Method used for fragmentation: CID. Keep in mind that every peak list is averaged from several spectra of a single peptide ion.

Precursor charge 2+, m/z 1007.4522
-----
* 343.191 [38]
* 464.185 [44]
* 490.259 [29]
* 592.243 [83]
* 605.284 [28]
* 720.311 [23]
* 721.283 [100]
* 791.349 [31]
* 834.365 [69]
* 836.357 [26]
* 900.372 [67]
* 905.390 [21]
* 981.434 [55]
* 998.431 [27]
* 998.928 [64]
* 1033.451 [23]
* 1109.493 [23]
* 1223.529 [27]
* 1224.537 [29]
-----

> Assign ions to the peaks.
464.185 y_3, 592.243 y_4, 721.283 y_5, 834.365 y_6, 981.434 y_7, 1109.493 y_8, 1223.529 y_9, 900.372 y_14++, 343.191 b_3, 490.259 b_4, 605.284 b_5, 720.311 b_6, 791.349 b_7, 905.390 b_8, 1033.451 b_9, 998.431 precursor-H2O++, 998.928 precursor-NH3++, 1224.537 y_9 isotope

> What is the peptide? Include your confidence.
TLQFDDANQFLEQC[+57.0215]ER
Estimated probability: 99%
Alternatives: none close

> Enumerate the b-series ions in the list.
b3, b4, b5, b6, b7, b8 and b9.